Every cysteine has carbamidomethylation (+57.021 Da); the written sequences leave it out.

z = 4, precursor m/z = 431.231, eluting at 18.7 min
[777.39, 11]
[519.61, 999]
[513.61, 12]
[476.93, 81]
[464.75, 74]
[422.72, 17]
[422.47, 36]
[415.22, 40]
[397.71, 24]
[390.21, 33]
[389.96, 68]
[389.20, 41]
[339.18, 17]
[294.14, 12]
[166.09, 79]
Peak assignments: y1 (166.09); y2 (294.14); b11 3+ (339.18); y7-NH3 2+ (389.20); y7 2+ (397.71); b9 2+ (415.22); b10 2+ (464.75); b15 3+ (476.93); b16 3+ (519.61); y7-NH3 (777.39)
Best match: KGTGGRNTGVSGRTVQF
Match confidence: fairly high, 90%
Mods: none
Monoisotopic mass: 1720.8969 Da
Explained intensity: 89%
Bond coverage: 5 of 16
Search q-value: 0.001

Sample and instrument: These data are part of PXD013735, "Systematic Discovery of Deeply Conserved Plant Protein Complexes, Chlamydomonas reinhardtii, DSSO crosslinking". The analysed material came from Chlamydomonas reinhardtii. Sample conditions: run type: fraction series; strain: UTEX 90; material: whole-cell native extract; treatment: DSSO crosslinking (0.5 mM, 1 hour); extract: size exclusion chromatography fraction of native extract; fraction: SEC fraction 6. The peptides come from proteins digested with chymotrypsin. Instrument: Orbitrap Fusion Lumos, CID.